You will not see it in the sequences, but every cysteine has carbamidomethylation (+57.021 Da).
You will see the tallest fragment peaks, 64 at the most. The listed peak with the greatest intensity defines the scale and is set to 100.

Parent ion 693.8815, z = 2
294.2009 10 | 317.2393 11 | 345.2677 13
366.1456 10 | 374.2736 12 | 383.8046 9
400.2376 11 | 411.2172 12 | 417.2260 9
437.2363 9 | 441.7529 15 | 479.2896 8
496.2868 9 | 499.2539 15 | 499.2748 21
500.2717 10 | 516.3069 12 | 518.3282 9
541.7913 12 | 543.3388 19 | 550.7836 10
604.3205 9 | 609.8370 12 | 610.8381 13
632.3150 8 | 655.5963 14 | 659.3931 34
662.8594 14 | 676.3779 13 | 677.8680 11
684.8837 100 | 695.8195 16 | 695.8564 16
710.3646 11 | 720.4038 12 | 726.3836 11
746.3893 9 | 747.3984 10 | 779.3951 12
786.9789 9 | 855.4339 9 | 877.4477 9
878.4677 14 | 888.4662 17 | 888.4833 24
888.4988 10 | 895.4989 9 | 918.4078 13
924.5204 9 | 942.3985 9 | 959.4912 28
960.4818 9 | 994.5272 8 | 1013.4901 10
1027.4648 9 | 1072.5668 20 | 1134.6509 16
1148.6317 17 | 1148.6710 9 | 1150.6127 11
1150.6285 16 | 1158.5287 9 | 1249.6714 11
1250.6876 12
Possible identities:
1) HTFLQTGLSVAGR: 0.90
Mods: none | Elemental formula: C61H99N19O18 | Precursor mass error: +5.0 ppm | Bond coverage: 4 of 12 | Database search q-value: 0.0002 | Taxon: Mus musculus | Precursor neutral mass: 1385.748 Da | Residues the ladder does not order: F3-L4, Q5-T6, G7-R13
Interpreted peaks:
294.2009 10 (n/a) | 317.2393 11 (n/a) | 345.2677 13 (n/a)
366.1456 10 (n/a) | 374.2736 12 (n/a) | 383.8046 9 (n/a)
400.2376 11 (n/a) | 411.2172 12 (n/a) | 417.2260 9 (n/a)
437.2363 9 (n/a) | 441.7529 15 (n/a) | 479.2896 8 (n/a)
496.2868 9 (n/a) | 499.2539 15 (n/a) | 499.2748 21 (b4)
500.2717 10 (n/a) | 516.3069 12 (n/a) | 518.3282 9 (n/a)
541.7913 12 (n/a) | 543.3388 19 (n/a) | 550.7836 10 (n/a)
604.3205 9 (n/a) | 609.8370 12 (n/a) | 610.8381 13 (n/a)
632.3150 8 (n/a) | 655.5963 14 (n/a) | 659.3931 34 (y7)
662.8594 14 (n/a) | 676.3779 13 (n/a) | 677.8680 11 (n/a)
684.8837 100 (precursor-H2O++) | 695.8195 16 (n/a) | 695.8564 16 (n/a)
710.3646 11 (b6-H2O) | 720.4038 12 (n/a) | 726.3836 11 (n/a)
746.3893 9 (n/a) | 747.3984 10 (n/a) | 779.3951 12 (n/a)
786.9789 9 (n/a) | 855.4339 9 (n/a) | 877.4477 9 (n/a)
878.4677 14 (n/a) | 888.4662 17 (n/a) | 888.4833 24 (y9)
888.4988 10 (n/a) | 895.4989 9 (n/a) | 918.4078 13 (n/a)
924.5204 9 (n/a) | 942.3985 9 (n/a) | 959.4912 28 (n/a)
960.4818 9 (n/a) | 994.5272 8 (n/a) | 1013.4901 10 (n/a)
1027.4648 9 (n/a) | 1072.5668 20 (n/a) | 1134.6509 16 (n/a)
1148.6317 17 (y11) | 1148.6710 9 (n/a) | 1150.6127 11 (n/a)
1150.6285 16 (n/a) | 1158.5287 9 (n/a) | 1249.6714 11 (y12)
1250.6876 12 (n/a)

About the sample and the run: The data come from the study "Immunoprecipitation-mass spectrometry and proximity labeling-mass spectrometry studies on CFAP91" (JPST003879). The sample was obtained from Mus musculus. Proteolysis was carried out with trypsin.